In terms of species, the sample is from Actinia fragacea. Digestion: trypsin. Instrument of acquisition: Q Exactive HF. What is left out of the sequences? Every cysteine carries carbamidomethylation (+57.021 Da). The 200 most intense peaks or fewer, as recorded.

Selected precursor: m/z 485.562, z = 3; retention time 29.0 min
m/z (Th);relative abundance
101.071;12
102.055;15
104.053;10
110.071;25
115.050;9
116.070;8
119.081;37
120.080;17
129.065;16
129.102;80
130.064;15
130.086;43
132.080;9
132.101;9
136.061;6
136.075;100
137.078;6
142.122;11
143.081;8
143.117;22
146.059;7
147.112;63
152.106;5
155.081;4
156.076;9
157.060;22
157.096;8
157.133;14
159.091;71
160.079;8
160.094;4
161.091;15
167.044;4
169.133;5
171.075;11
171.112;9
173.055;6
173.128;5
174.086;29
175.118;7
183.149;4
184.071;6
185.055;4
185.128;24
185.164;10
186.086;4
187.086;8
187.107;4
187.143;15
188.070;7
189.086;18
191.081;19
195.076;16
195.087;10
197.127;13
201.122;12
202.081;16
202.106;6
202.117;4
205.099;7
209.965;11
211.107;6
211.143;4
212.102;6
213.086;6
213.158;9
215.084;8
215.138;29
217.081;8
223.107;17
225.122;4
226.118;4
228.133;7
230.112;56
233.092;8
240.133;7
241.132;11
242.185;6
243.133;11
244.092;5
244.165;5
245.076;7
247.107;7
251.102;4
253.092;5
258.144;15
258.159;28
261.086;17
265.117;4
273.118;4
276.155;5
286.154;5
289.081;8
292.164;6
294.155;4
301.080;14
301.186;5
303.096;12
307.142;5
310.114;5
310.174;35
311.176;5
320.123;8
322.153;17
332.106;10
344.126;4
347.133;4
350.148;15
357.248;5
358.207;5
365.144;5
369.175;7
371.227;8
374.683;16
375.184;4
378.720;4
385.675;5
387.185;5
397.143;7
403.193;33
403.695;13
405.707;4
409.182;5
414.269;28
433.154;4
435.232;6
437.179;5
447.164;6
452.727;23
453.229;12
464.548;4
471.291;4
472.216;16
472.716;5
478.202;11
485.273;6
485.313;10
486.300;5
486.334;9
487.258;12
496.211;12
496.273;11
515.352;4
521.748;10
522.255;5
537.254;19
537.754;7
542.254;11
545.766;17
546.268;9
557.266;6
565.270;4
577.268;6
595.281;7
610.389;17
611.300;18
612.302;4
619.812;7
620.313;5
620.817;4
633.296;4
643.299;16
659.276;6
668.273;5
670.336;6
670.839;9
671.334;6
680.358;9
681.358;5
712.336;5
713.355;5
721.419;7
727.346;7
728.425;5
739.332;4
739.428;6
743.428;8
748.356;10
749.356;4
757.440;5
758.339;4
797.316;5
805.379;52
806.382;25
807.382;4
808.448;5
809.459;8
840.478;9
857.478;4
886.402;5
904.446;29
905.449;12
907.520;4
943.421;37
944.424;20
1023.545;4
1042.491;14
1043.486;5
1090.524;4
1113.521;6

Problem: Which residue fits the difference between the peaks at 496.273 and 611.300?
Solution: The residue mass of aspartate (D) is 115.027, which matches the gap of 115.027.

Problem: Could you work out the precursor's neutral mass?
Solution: It is 1453.664 Da, since (m/z − 1.00728) × 3 gives that value.

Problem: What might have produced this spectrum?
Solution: NSYWVGHDSVYK
P(correct): 99%

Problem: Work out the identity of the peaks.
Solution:
m/z 147.112: y1
m/z 310.174: y2
m/z 496.273: y4
m/z 611.300: y5
m/z 748.356: y6
m/z 374.683: y6^2
m/z 805.379: y7
m/z 403.193: y7^2
m/z 904.446: y8
m/z 452.727: y8^2
m/z 1090.524: y9
m/z 545.766: y9^2
m/z 202.081: b2
m/z 365.144: b3
m/z 129.102: y1-18
m/z 130.086: y1-17
m/z 292.164: y2-18
m/z 537.254: y9-17^2
m/z 184.071: b2-18
m/z 185.055: b2-17
m/z 347.133: b3-18
m/z 174.086: a2
m/z 294.155: int(VGH)
m/z 310.114: int(GHD)
m/z 397.143: int(GHDS)
m/z 409.182: int(VGHD)
m/z 437.179: int(SYW)
m/z 110.071: immonium H
m/z 136.075: immonium Y
m/z 159.091: immonium W
m/z 137.078: immonium Y 13C
m/z 160.094: immonium W 13C
m/z 311.176: y2 13C
m/z 375.184: y6^2 13C
m/z 403.695: y7^2 13C
m/z 453.229: y8^2 13C
m/z 537.754: y9-17^2 13C
m/z 546.268: y9^2 13C
m/z 612.302: y5 13C
m/z 749.356: y6 13C
m/z 806.382: y7 13C
m/z 807.382: y7 13C2
m/z 905.449: y8 13C

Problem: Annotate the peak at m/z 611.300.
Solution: Peak m/z 611.300 -> y5: the last 5 residues (DSVYK), charge 1+.

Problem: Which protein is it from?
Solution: Ribosomal protein L15 (LOC116306391, A0A6P8J417, Actinia tenebrosa), residues 149 to 160.

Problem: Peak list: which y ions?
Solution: y1, y2, y4, y5, y6, y7, y8 and y9.